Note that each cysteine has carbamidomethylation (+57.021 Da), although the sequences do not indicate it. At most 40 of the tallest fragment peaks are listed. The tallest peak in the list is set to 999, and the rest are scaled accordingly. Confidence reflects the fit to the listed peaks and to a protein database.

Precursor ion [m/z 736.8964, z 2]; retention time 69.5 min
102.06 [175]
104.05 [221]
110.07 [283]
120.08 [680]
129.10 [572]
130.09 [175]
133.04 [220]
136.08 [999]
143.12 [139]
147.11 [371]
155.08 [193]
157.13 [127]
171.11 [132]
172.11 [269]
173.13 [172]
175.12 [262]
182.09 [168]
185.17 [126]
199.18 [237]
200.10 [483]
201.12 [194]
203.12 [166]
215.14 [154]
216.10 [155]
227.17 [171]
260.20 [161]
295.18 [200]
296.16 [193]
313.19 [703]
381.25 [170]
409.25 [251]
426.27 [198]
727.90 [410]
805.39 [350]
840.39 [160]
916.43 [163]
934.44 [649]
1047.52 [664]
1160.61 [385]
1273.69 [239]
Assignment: QALLIESEEEAIK
Confidence in the match: near certain, 99%
Mods: none; Mass error: +0.9 ppm; Share of listed intensity explained: 61%; From protein: Uncharacterized protein (GL50803_0016768, A8BEI4); Organism: Giardia intestinalis; Order not shown by the fragments: Q1-A2, S7-A11
Interpreted peaks:
imm E 102.06
y1-H2O 129.10
y1-NH3 130.09
y1 147.11
a2 172.11
b2-H2O 182.09
int(LL-CO) 199.18
b2 200.10
int(LL) 227.17
y2 260.20
b3-H2O 295.18
b3-NH3 296.16
b3 313.19
b4-NH3 409.25
b4 426.27
parent-H2O++ 727.90
y7 805.39
y8-H2O 916.43
y8 934.44
y9 1047.52
y10 1160.61
y11 1273.69

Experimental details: Sample species: Giardia lamblia ATCC 50803. Proteomic comparison of two UV-mutagenesis-derived, in vitro selected metronidazole-resistant Giardia intestinalis lines (M1, M2) and a spontaneous sensitive revertant (M1NR) with their parental line WB-C6, to find changes underlying metronidazole resistance. Four replicates per line were grown without metronidazole; M1 was also grown with 20 µM metronidazole. Recorded for this sample: material: trophozoite cells; medium: TYI-S-33; strain: WB-C6; genotype: parental, metronidazole sensitive. The sample was digested using trypsin. The instrument was Q Exactive Plus, and the fragmentation method was HCD.